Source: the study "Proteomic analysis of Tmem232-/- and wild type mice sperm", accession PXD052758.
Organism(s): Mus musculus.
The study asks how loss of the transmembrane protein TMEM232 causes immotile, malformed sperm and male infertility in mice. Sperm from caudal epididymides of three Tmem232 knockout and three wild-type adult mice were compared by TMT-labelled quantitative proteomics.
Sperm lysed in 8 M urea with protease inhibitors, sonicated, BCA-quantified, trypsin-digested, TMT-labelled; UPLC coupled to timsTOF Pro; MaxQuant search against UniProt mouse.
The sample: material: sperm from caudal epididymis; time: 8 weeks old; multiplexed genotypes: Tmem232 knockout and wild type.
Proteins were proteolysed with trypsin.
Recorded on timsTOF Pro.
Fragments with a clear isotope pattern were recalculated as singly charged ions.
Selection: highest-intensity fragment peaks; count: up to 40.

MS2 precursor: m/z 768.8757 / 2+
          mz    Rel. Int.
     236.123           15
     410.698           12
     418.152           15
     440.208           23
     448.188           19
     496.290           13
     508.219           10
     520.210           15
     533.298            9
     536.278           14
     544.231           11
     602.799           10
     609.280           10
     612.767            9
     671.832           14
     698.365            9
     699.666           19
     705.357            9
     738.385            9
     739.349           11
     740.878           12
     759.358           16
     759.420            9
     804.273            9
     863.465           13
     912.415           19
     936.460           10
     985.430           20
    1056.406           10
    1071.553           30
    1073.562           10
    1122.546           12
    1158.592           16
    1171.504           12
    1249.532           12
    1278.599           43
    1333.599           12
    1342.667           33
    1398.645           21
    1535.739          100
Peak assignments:
- y10, 1071.553
- y10(2+), 536.278
- y11, 1158.592
- y13, 1342.667
- y13(2+), 671.832
- b13, 1333.599
- b5-H2O, 448.188
First choice: GHPSSPPMVDTVQGK
How sure: favoured